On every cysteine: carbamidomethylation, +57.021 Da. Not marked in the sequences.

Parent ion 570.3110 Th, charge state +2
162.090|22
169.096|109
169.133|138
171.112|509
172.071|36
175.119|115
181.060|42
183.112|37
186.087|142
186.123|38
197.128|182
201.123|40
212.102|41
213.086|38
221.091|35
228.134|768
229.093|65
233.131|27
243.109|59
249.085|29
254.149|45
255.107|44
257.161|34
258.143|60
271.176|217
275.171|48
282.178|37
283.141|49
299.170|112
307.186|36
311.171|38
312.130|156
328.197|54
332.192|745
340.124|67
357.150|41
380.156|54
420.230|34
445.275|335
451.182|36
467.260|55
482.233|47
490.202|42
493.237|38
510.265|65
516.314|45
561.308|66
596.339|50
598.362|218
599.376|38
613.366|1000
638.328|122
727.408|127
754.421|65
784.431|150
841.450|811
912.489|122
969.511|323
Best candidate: GLGAGGNPAIGQK, 99%
Molecular formula: C48H82N16O16
Precursor error: -1.8 ppm
Explained intensity: 76%
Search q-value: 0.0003
Precursor neutral mass: 1138.607 Da
Order not fixed by the main ion series: G1-L2, Q12-K13
Assignments: 169.096 internal-PA | 171.112 b(2) | 172.071 internal-GN | 186.087 internal-GQ | 212.102 internal-NP | 228.134 b(3) | 229.093 internal-GGN | 243.109 internal-GAGG | 257.161 y(2)-H2O | 258.143 y(2)-NH3 | 271.176 a(4) | 275.171 y(2) | 282.178 internal-PAI | 283.141 internal-NPA | 299.170 b(4) | 307.186 y(6) 2+ | 332.192 y(3) | 445.275 y(4) | 467.260 internal-PAIGQ | 516.314 y(5) | 561.308 precursor-H2O 2+ | 596.339 y(6)-NH3 | 613.366 y(6) | 727.408 y(7) | 784.431 y(8) | 841.450 y(9) | 912.489 y(10) | 969.511 y(11)

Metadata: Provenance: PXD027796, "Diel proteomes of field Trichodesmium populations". The sample: organism: Trichodesmium; material: colonies of mixed morphology; setting: open ocean surface, subtropical Atlantic; extract: SDS protein extract, tryptic digest. Proteins were subjected to digestion with trypsin. The peptides were measured on Q Exactive HF.